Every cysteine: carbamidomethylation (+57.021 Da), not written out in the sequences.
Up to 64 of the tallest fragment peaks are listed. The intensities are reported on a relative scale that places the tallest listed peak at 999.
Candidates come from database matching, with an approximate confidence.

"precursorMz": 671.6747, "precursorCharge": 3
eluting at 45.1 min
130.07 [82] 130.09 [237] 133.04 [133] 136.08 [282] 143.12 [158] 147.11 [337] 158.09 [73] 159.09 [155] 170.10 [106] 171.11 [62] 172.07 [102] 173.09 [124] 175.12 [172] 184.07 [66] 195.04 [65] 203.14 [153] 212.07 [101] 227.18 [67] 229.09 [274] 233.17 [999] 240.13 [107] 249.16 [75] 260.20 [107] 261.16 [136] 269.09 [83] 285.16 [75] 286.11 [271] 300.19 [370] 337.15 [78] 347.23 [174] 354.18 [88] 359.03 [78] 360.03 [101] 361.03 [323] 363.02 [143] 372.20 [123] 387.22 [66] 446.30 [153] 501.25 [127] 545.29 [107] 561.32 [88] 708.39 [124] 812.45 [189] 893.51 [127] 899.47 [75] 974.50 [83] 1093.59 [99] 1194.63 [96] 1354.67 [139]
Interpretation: FLNNGICTAEGKFDVSLK
Match probability: 99%
Close rivals: none found
PTMs: only the fixed ones
Elemental formula: C89H141N23O28S
Error: -0.7 ppm
Share of listed intensity explained: 49%
Bonds covered: 11 of 17
From protein: Complement factor I (CFI, A0A9L0RE17)
Neutral mass: 2012.002 Da
Annotated peaks: 130.09 is y1-NH3, 133.04 is imm(C(cam)), 147.11 is y1, 233.17 is a2, 260.20 is y2, 261.16 is b2, 285.16 is int. NGI, 286.11 is int. NNG, 300.19 is int. VSL, 347.23 is y3, 446.30 is y4, 561.32 is y5, 708.39 is y6, 893.51 is y8, 1093.59 is y10, 1194.63 is y11, 1354.67 is y12

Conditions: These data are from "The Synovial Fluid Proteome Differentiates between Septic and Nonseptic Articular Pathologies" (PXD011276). Taxon: Equus caballus. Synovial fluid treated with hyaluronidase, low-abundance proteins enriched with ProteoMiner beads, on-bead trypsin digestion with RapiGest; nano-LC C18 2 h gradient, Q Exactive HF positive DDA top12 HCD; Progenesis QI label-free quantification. Sample details: material: synovial fluid; health: osteochondrosis; extract: ProteoMiner low-abundance protein enrichment, on-bead tryptic digest. Enzyme: trypsin.